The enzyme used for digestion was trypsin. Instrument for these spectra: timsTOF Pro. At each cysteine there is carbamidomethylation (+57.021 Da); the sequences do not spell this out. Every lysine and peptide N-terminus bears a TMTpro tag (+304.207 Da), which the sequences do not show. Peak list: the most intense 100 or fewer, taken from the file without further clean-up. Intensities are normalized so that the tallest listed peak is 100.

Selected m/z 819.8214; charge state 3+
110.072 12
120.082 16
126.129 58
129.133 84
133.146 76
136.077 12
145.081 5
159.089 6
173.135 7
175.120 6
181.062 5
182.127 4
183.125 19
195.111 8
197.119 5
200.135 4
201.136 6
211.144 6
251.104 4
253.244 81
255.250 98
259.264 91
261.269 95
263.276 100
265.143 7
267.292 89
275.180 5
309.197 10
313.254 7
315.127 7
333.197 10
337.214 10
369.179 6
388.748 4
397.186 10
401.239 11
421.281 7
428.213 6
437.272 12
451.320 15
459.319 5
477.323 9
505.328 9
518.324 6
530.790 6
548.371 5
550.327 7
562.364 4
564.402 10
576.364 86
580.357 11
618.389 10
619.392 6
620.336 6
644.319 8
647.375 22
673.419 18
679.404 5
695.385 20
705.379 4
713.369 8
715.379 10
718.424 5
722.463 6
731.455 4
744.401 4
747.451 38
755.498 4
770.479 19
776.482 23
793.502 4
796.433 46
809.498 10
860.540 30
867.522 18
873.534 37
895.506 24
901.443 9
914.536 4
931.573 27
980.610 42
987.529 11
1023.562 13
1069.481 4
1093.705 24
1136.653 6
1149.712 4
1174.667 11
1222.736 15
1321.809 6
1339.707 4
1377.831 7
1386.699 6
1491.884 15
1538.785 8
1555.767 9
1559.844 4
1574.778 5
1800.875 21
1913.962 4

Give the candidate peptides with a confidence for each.
SLAPPPLIEVLQVTDEK, high, 99%

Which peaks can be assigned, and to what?
576.36 → b(3)
129.13 → reporter
133.15 → reporter
126.13 → reporter
796.43 → y(4)
980.61 → b(7)
895.51 → y(5)
1093.71 → b(8)
647.38 → internal PPPLIE
695.39 → y(3)
770.48 → b(5)
673.42 → b(4)
867.52 → b(6)
451.32 → y(1)
1222.74 → b(9)
1023.56 → y(6)
580.36 → y(2)
505.33 → b(2)
421.28 → internal PPLI
550.33 → internal PPLIE
1321.81 → b(10)
1136.65 → y(7)
548.37 → a(3)